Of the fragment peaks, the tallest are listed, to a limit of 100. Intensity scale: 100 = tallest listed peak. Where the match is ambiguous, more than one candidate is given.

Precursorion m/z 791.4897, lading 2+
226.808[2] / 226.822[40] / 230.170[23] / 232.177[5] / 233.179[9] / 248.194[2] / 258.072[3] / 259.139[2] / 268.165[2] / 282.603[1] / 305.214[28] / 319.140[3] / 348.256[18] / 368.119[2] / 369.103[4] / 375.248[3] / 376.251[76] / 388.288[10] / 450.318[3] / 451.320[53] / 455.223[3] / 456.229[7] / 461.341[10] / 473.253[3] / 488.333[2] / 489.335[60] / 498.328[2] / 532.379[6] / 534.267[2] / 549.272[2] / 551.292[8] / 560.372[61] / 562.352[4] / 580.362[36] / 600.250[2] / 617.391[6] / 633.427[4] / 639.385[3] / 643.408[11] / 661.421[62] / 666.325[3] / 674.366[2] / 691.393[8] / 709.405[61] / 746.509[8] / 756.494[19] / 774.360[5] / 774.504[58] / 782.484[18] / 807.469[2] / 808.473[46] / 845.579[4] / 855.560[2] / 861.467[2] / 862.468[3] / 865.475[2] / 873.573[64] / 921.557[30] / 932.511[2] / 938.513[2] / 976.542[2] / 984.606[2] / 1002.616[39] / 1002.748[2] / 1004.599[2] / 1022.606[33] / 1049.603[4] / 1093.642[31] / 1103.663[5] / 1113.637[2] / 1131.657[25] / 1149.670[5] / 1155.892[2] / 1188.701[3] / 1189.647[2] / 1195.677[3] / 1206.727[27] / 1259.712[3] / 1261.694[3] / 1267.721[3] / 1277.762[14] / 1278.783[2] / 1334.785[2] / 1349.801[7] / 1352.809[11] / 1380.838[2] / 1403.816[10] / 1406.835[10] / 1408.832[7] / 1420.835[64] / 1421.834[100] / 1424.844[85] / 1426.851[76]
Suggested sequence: [TMTpro]-ALATLVEEK[TMTpro]
How sure: 99%
Calculated mass: 1580.9635 Da
Precursor mass error: +0.9 ppm
Matched intensity: 60%
Cleavages seen: 8 of 8
Protein: Malate dehydrogenase (mdh, Q6MM15)
Position in protein: 354-362
Precursor neutral mass: 1580.965 Da
Marked peaks: 451.320 = y1; 580.362 = y2; 709.405 = y3; 808.473 = y4; 921.557 = y5; 1022.606 = y6; 1093.642 = y7; 1206.727 = y8; 376.251 = b1; 489.335 = b2; 560.372 = b3; 661.421 = b4; 774.504 = b5; 873.573 = b6; 1002.616 = b7; 1131.657 = b8; 562.352 = y2-H2O; 691.393 = y3-H2O; 1004.599 = y6-H2O; 643.408 = b4-H2O; 756.494 = b5-H2O; 855.560 = b6-H2O; 984.606 = b7-H2O; 1113.637 = b8-H2O; 348.256 = a1; 461.341 = a2; 532.379 = a3; 633.427 = a4; 746.509 = a5; 845.579 = a6; 1103.663 = a8; 782.484 = p-H2O^2+; 305.214 = tag ion

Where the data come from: The sample was prepared from Bdellovibrio bacteriovorus HD100. Sample details: strain: HD100 and K-12 MG1655; material: cell pellet; genotype: wild type; medium: Ca/HEPES buffer. Proteins were subjected to digestion with trypsin. MS/MS acquired on Orbitrap Fusion Lumos.